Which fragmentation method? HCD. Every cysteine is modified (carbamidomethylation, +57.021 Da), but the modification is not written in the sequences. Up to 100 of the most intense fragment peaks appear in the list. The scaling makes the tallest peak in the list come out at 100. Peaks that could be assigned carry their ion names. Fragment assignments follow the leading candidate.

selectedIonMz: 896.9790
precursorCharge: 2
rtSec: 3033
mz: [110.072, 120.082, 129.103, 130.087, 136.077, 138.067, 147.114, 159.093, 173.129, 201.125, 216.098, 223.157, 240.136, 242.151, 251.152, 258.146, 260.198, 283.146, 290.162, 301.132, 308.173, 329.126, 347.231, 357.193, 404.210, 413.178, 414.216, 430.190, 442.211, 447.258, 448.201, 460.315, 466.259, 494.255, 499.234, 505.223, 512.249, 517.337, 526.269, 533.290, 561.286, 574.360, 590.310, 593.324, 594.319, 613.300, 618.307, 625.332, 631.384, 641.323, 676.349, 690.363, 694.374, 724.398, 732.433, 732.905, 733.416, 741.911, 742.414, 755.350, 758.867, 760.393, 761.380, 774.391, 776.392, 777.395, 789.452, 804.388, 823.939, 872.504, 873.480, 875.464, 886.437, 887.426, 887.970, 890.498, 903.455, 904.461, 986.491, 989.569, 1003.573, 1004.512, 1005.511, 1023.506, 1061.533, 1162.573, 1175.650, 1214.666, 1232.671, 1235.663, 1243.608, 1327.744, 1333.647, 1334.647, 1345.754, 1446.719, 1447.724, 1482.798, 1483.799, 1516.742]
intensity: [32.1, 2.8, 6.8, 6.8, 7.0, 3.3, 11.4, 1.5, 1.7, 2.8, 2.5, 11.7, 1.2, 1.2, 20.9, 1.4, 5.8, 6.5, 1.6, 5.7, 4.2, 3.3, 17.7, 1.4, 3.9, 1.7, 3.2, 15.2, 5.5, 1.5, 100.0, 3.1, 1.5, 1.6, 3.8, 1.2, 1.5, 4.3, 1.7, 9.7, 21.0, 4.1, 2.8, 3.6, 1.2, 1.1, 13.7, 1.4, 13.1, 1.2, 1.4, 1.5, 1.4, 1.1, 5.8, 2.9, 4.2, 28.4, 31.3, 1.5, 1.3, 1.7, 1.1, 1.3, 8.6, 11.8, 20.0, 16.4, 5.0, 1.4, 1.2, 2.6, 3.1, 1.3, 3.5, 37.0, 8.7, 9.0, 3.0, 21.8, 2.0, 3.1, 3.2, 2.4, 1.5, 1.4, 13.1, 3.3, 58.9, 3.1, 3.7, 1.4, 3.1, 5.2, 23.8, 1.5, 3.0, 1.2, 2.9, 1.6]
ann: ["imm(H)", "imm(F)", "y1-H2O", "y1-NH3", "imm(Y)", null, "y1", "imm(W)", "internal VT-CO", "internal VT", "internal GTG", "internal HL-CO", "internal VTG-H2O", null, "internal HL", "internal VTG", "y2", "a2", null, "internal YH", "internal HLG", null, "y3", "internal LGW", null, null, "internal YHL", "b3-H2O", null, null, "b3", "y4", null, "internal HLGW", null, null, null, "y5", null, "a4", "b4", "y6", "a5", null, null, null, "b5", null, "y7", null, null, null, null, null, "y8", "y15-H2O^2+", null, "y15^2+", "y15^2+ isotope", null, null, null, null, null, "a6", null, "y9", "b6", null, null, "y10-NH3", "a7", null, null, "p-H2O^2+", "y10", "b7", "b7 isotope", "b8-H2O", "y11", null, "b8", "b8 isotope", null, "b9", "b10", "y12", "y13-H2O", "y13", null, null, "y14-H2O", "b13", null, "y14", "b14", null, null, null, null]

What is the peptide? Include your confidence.
#1 FYHLGWVTGTGGGISLK [very strong]

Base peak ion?
The peak at m/z 448.201 is assigned to b3, which represents the first 3 residues (FYH), charge 1+.

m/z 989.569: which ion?
Peak at m/z 989.569, assigned y11: the last 11 residues (VTGTGGGISLK), charge 1+.

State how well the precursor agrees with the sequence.
Calculation gives m/z 896.9727, hence an error of +7.0 ppm.